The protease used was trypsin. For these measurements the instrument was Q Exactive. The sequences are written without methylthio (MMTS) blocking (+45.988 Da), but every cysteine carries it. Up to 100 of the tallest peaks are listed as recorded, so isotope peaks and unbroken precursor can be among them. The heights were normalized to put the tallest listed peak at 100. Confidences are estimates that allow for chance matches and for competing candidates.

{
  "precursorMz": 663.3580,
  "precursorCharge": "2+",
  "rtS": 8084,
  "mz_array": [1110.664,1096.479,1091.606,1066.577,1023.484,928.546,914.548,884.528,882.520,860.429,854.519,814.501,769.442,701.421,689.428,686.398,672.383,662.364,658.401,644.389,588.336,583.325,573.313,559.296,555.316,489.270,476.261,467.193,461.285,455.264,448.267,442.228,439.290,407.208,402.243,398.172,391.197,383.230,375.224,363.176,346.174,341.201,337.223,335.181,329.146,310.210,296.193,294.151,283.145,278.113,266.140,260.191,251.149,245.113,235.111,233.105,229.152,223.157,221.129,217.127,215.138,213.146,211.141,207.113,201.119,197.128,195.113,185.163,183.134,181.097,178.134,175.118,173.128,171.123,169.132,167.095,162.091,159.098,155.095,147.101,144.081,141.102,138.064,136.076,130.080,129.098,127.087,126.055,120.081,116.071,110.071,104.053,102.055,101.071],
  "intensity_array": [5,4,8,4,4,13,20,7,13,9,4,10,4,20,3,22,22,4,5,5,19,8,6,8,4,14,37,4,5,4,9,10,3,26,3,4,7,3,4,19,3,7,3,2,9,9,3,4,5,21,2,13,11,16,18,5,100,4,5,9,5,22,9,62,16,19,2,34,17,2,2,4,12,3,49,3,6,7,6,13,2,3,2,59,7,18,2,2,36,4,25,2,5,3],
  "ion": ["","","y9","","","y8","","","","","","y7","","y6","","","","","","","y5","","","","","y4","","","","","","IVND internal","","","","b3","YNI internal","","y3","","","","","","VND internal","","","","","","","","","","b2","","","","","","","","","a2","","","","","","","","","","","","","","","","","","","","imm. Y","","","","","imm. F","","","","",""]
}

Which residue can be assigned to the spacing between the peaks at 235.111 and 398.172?
The observed gap, 163.061, agrees with the residue mass of tyrosine (Y), 163.063.

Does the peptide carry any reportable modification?
No, nothing to report.

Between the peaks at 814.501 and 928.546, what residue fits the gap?
Here the gap is 114.045, a match for asparagine (N) with its residue mass of 114.043.

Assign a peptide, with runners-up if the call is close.
#1 SFYNIIVNDLK [firm, 99%]